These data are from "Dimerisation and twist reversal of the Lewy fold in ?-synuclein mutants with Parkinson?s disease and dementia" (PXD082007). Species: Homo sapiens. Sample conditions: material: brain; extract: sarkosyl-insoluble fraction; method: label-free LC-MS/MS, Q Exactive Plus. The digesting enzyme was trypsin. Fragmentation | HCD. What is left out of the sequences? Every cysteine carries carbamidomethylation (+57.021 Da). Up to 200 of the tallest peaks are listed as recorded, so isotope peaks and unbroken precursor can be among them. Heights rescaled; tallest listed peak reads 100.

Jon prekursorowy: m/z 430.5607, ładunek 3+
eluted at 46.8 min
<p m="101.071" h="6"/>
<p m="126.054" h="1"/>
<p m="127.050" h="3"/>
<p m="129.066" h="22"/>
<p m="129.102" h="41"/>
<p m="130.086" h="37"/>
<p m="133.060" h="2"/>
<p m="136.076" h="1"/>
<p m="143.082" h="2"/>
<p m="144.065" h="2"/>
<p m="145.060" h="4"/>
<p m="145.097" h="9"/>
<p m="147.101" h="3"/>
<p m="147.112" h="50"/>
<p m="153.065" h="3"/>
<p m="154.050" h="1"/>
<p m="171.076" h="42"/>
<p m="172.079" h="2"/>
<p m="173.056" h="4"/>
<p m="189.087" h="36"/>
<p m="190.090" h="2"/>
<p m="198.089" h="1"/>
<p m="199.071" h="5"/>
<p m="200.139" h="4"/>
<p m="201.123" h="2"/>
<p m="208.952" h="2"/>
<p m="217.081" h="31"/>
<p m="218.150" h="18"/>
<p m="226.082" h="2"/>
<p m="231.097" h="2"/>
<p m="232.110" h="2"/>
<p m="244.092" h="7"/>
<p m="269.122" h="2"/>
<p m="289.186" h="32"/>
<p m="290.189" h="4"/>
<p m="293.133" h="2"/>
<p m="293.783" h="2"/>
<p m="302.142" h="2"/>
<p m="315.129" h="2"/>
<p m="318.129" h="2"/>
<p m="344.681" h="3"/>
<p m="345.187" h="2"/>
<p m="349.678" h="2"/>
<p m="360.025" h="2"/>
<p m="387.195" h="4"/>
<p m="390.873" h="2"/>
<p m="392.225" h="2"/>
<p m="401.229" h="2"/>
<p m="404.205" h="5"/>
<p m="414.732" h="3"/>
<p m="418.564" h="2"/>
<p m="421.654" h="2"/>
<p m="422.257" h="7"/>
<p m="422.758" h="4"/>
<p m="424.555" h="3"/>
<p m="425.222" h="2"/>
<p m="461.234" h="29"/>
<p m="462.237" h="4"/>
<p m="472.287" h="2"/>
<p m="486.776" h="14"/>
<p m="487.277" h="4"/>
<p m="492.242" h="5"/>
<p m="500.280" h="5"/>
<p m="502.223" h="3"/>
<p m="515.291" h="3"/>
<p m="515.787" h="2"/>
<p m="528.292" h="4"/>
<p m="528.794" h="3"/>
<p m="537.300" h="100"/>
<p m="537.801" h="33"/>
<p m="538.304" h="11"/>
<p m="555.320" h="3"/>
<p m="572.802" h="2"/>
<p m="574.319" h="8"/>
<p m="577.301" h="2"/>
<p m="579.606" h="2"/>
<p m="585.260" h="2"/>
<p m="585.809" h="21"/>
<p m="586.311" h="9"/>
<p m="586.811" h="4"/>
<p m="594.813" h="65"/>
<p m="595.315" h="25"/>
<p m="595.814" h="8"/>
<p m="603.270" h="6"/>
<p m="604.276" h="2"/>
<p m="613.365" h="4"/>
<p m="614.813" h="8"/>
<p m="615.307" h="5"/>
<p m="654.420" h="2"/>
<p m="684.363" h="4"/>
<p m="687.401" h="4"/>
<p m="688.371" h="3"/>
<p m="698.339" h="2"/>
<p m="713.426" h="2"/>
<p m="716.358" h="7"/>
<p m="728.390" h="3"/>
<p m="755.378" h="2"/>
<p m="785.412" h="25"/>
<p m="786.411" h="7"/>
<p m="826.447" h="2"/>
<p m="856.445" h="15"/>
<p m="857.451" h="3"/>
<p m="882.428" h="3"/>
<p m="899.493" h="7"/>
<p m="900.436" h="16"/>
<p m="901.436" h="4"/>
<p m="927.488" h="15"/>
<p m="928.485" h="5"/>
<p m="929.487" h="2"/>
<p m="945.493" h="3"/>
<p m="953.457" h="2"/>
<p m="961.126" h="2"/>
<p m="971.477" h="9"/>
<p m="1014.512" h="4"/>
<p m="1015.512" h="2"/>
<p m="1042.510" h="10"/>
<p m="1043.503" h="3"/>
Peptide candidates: {"TDTERLIGDAAK": "99%"}
Modifications: none | Elemental formula: C53H92N16O21 | Calculated mass: 1288.6623 Da | Mass error: -1.6 ppm | Share of listed intensity explained: 69% | Cleavage: one end was not made by the enzyme | Order not fixed by the main ion series: G8-D9
Marked peaks: 129.102 [y1-18]; 130.086 [y1-17]; 143.082 [internal-AA]; 145.060 [internal-GD-28]; 145.097 [y3^2]; 147.112 [y1]; 173.056 [internal-GD]; 189.087 [a2]; 190.090 [a2 iso1]; 199.071 [b2-18]; 200.139 [y2-18]; 201.123 [y2-17]; 217.081 [b2]; 218.150 [y2]; 231.097 [internal-TE]; 244.092 [internal-GDA]; 289.186 [y3]; 290.189 [y3 iso1]; 293.133 [b5-18^2]; 302.142 [b5^2]; 315.129 [internal-GDAA]; 318.129 [b3]; 349.678 [b6-18^2]; 387.195 [internal-TER]; 422.257 [y8^2]; 422.758 [y8^2 iso1]; 424.555 [precursor-18^3]; 461.234 [y5]; 462.237 [y5 iso1]; 486.776 [y9^2]; 487.277 [y9^2 iso1]; 492.242 [b9-18^2]; 500.280 [internal-TERL]; 502.223 [internal-DTER]; 528.292 [y10-18^2]; 528.794 [y10-18^2 iso1]; 537.300 [y10^2]; 537.801 [y10^2 iso1]; 538.304 [y10^2 iso2]; 574.319 [y6]; 585.260 [b5-18]; 585.809 [y11-18^2]; 586.311 [y11-18^2 iso1]; 586.811 [y11-18^2 iso2]; 594.813 [y11^2]; 595.315 [y11^2 iso1]; 595.814 [y11^2 iso2]; 603.270 [b5]; 604.276 [b5 iso1]; 687.401 [y7]; 698.339 [b6-18]; 716.358 [b6]